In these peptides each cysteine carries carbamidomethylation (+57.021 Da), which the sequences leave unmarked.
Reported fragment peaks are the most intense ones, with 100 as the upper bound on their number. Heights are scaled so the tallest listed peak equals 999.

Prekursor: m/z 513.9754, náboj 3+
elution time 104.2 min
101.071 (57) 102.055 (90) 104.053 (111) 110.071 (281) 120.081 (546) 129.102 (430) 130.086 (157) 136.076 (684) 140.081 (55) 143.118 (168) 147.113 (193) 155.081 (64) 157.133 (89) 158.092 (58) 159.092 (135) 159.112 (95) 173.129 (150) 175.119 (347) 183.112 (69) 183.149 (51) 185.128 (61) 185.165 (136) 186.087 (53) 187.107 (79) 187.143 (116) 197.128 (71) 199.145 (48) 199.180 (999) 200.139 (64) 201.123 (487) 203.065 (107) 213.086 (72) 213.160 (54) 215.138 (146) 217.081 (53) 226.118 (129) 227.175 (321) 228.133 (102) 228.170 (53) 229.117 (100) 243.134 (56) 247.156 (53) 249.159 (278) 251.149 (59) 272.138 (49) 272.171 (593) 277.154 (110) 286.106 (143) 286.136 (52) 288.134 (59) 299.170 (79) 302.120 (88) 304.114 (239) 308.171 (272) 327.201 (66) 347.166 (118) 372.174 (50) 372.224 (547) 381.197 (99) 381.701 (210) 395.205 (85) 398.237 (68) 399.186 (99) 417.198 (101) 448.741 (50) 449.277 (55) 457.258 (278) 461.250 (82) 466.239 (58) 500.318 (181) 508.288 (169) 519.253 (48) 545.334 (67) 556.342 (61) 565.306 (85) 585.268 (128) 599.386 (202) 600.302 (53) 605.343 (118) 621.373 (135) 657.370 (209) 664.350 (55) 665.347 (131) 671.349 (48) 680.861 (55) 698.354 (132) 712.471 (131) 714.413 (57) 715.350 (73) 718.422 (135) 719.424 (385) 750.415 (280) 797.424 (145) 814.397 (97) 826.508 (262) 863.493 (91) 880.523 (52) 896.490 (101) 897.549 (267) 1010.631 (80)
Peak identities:
147.113: y1
372.224: y3
500.318: y4
599.386: y5
712.471: y6
826.508: y7
897.549: y8
449.277: y8²⁺
1010.631: y9
556.342: y10²⁺
657.370: y12²⁺
227.175: b2
129.102: y1-H2O
130.086: y1-NH3
880.523: y8-NH3
605.343: y11-NH3²⁺
199.180: a2
299.170: internal LAN
304.114: internal SDT
327.201: internal NIV
398.237: internal ANIV
417.198: internal LSDT
101.071: imm Q
Candidate: LLSDTLANIVKPQK
Match probability: 0.99
Runners-up: none close
Molecular formula: C69H122N18O21
Theoretical neutral mass: 1538.9032 Da
Precursor error: +0.8 ppm
Share of listed intensity explained: 32%
Protein match: Multimerin-1 (Mmrn1, B2RPV6)
Position in protein: 971-984
Neutral mass: 1538.904 Da
Stretches of unproven order: S3-D4, P12-Q13

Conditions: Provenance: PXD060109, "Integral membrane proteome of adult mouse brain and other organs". The sample was prepared from Mus musculus. The proteins were cleaved with trypsin.